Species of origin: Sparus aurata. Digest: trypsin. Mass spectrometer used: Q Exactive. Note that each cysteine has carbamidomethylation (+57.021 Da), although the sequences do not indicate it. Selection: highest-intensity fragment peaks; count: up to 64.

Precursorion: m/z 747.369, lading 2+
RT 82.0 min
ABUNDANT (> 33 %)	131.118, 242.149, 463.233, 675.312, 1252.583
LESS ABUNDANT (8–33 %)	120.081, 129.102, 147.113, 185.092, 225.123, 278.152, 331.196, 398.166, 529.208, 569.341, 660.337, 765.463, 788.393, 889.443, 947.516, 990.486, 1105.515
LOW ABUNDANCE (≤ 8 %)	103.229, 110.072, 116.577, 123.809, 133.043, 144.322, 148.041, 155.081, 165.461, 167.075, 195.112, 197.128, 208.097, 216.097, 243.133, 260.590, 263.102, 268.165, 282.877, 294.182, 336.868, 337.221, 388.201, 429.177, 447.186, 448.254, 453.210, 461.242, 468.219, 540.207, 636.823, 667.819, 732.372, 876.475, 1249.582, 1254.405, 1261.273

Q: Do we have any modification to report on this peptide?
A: The answer is no.

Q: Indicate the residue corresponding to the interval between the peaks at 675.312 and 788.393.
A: The two peaks differ by 113.081; this matches leucine or isoleucine (L/I), residue mass 113.084.

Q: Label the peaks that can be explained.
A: y(6) at 675.31; b(2) at 242.15; y(4) at 463.23; y(11) at 1252.58; y(7) at 788.39; b(2)-NH3 at 225.12; immonium F at 120.08; y(1)-H2O at 129.10; y(9) at 990.49; y(10) at 1105.52; y(8) at 889.44; int. PDGQ at 398.17; int. PDGQM at 529.21; y(2) at 278.15; y(1) at 147.11; y(3)-H2O at 388.20; int. FD at 263.10

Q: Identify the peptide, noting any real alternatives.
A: IQFDTTLPDGQMK (confident, 99%)